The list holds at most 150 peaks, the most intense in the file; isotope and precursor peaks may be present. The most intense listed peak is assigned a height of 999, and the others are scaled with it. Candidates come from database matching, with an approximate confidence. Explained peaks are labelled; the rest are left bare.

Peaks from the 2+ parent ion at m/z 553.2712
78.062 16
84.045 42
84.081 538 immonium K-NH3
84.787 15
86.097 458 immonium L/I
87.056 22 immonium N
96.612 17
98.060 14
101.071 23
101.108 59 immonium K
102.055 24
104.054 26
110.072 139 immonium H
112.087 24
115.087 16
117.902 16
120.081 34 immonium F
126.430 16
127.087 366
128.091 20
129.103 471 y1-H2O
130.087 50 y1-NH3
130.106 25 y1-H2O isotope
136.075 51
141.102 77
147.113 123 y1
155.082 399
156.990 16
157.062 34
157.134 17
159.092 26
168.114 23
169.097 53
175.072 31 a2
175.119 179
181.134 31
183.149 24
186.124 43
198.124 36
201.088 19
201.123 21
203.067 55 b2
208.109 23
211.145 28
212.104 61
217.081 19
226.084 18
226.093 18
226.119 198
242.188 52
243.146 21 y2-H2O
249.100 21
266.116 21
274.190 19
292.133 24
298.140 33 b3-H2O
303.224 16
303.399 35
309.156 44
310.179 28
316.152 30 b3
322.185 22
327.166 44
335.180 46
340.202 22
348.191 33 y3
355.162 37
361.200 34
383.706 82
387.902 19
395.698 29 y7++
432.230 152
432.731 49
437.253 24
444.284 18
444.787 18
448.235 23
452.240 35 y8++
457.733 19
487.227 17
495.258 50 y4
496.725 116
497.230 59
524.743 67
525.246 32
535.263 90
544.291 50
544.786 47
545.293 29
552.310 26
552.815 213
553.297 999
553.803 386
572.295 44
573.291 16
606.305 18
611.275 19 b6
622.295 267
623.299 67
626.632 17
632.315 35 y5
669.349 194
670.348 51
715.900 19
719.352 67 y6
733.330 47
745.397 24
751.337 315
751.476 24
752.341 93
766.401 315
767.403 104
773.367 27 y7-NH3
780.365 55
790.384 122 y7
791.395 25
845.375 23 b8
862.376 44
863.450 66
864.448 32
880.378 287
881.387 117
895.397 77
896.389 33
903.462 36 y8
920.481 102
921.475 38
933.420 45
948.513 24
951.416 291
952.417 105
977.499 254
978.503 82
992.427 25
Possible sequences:
  SDIASHFSNK (prob. 0.99)
PTMs: none; Monoisotopic mass: 1104.5200 Da; Protein match: Activity-dependent neuroprotector homeobox protein (ADNP, Q9H2P0); Species: Homo sapiens; Residues the ladder does not order: S1-D2

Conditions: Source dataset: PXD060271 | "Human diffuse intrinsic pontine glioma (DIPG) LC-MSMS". The sample material stems from Homo sapiens. The protein sample was treated with trypsin for digestion. Precursors were fragmented using HCD; instrument: Q Exactive HF.